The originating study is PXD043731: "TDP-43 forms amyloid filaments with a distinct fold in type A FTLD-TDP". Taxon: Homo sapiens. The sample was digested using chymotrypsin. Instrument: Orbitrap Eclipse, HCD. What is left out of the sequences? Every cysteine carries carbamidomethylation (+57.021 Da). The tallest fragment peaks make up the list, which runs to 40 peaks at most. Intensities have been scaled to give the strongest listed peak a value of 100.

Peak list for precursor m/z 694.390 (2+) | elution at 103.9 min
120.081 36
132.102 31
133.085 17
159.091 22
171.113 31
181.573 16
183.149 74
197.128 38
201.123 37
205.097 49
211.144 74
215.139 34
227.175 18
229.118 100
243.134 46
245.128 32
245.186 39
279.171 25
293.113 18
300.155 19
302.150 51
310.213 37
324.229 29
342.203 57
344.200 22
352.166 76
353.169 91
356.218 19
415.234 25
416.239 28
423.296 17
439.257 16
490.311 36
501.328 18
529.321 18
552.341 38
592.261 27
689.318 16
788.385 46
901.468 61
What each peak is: {"132.102": "y1 +L", "245.186": "y2 +I", "171.113": "b2 +VA", "300.155": "b3 +E", "592.261": "b5 +YE", "689.318": "b6 +P", "788.385": "b7 +V", "901.468": "b8 +L", "227.175": "y2-H2O", "356.218": "y3-H2O"}
Best candidate: VAEYEPVLIEIL - 99%
Molecular formula: C66H106N12O20 | Calculated monoisotopic mass: 1386.7646 Da | Intensity explained: 21% | Bond coverage: 8 of 11 | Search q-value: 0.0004 | Taxon: Homo sapiens | Stretches of unproven order: V1-A2, Y4-E5, I9-E10